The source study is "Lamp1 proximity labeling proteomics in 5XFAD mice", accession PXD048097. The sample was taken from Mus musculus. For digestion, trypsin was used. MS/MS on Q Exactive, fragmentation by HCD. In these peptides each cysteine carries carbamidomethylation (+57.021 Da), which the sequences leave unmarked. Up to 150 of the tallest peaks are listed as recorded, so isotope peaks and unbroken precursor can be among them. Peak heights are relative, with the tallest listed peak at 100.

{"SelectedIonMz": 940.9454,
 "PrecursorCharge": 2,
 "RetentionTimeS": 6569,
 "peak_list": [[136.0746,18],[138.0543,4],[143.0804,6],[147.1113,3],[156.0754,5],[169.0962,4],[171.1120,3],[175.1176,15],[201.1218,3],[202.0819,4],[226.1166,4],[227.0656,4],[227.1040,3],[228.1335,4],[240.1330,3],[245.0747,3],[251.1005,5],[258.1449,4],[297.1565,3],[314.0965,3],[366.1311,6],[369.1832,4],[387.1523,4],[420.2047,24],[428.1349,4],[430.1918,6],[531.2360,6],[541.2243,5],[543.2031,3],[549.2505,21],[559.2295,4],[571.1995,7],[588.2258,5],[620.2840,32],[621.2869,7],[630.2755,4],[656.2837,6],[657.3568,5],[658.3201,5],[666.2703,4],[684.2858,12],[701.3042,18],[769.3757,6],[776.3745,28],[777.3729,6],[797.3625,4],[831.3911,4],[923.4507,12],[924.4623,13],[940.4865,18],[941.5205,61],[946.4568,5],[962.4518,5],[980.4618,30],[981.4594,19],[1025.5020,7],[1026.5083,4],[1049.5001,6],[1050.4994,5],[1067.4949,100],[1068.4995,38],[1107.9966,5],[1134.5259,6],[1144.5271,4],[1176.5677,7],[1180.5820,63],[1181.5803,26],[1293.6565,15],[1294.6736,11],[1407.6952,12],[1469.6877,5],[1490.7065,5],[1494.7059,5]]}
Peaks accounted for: 147.1113 y1, 420.2047 y4, 549.2505 y5, 620.2840 y6, 776.3745 y8, 923.4507 y9, 980.4618 y10, 1067.4949 y11, 1180.5820 y12, 1293.6565 y13, 1407.6952 y14, 1494.7059 y15, 143.0804 b2, 387.1523 b4, 588.2258 b6, 701.3042 b7, 258.1449 y2-H2O, 531.2360 y5-H2O, 962.4518 y10-H2O, 1049.5001 y11-H2O, 571.1995 b6-NH3, 684.2858 b7-NH3, 797.3625 b8-NH3, 1144.5271 b12-H2O, 171.1120 int. VA, 201.1218 int. IS, 202.0819 int. SN, 227.0656 int. ED-H2O, 228.1335 int. NL, 245.0747 int. ED, 430.1918 int. DSNL, 621.2869 y6 13C, 777.3729 y8 13C, 924.4623 y9 13C, 981.4594 y10 13C, 1050.4994 y11-H2O 13C, 1068.4995 y11 13C, 1181.5803 y12 13C
Best hit: AAEDSNLISGFGVAEGSEK (99%)
Mods: none | Explained intensity: 69% | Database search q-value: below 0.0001 | From protein: AP2-associated protein kinase 1 (Aak1, Q3UHJ0) | Location: 892-910 | Organism: Mus musculus | Measured neutral mass: 1879.876 Da | Stretches of unproven order: E3-D4, G12-V13, G16-E18